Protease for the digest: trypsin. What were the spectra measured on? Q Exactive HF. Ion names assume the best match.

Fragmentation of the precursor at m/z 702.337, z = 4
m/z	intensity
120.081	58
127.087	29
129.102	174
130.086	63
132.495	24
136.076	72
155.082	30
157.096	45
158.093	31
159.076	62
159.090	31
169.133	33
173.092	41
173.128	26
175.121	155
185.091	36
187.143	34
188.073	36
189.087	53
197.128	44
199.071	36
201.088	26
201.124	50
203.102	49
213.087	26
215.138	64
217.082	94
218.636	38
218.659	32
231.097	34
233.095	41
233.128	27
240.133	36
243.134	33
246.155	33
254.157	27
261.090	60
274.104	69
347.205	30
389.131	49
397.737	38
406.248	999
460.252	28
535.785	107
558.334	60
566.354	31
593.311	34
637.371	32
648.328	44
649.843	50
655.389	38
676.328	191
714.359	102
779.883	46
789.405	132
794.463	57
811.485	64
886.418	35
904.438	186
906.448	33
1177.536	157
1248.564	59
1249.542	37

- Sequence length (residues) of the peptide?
  Length: 26 residues.

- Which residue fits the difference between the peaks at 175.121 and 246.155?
  The peaks are 71.034 apart, matching alanine (A) with residue mass 71.037.

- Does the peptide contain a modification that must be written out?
  None.

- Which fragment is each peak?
  175.121	y1 +R
246.155	y2 +A
558.334	y5 +QAI
811.485	y7 +PR
406.248	y7++
535.785	y10++ +GSD
593.311	y11++ +D
649.843	y12++ +I
714.359	y13++ +E
779.883	y14++ +M
203.102	b2 +TT
460.252	b4 +TR
676.328	b6 +SE
789.405	b7 +I
904.438	b8 +D
1177.536	b11 +TGD
1248.564	b12 +A
158.093	y1-NH3
794.463	y7-NH3
397.737	y7-NH3++
185.091	b2-H2O
886.418	b8-H2O
648.328	a6
159.076	int(TG)
189.087	int(SE-CO)
199.071	int(SE-H2O)
213.087	int(DP)
215.138	int(EI-CO)
217.082	int(SE)
233.095	int(ME-CO)
243.134	int(EI)
261.090	int(ME)
274.104	int(DTG)
389.131	int(DTGD)

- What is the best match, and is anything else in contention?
  - TTTRSEIDTGDAMEIDGSDPRQAIAR (prob. 0.99)